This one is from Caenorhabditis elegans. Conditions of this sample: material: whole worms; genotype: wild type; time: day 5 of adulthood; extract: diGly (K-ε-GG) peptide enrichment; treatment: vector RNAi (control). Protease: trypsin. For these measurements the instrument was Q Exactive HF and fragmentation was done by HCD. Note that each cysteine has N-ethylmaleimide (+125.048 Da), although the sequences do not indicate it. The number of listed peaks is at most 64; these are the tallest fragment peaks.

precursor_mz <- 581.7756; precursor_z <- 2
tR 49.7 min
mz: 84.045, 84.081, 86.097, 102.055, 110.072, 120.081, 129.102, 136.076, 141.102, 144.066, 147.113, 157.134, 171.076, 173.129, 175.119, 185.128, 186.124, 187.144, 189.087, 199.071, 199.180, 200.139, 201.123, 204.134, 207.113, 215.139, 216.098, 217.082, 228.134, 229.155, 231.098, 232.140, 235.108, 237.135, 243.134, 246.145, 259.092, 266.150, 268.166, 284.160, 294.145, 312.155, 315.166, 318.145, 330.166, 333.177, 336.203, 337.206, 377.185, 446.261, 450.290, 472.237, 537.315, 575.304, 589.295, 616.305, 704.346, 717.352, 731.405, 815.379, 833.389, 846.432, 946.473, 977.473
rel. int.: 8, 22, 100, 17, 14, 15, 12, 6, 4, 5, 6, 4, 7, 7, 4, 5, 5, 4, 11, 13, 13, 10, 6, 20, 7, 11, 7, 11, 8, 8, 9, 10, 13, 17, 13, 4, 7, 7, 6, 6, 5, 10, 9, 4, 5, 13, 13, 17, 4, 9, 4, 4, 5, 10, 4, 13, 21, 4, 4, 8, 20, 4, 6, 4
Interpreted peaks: {"147.113": "y1 +K", "204.134": "y2 +G", "333.177": "y3 +E", "446.261": "y4 +I", "575.304": "y5 +E", "704.346": "y6 +E", "833.389": "y7 +E", "946.473": "y8 +L", "217.082": "b2 +ES", "330.166": "b3 +L", "129.102": "y1-H2O", "186.124": "y2-H2O", "315.166": "y3-H2O", "815.379": "y7-H2O", "199.071": "b2-H2O", "312.155": "b3-H2O", "102.055": "a1", "189.087": "a2", "173.129": "internal-SL-CO", "201.123": "internal-SL", "215.139": "internal-LE-CO", "231.098": "internal-EE-CO", "243.134": "internal-LE", "259.092": "internal-EE", "84.045": "Imm-E-H2O", "84.081": "Imm-K-NH3", "86.097": "Imm-L/I"}
Suggested sequence: ESLEEEIEGK, very strong
PTMs: none | Monoisotopic mass: 1161.5401 Da | Mass error: -3.0 ppm | Explained intensity: 59% | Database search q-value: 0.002 | Source protein: Myosin-4 (unc-54, P02566) | Observed mass: 1161.537 Da | Residues the ladder does not order: E1-S2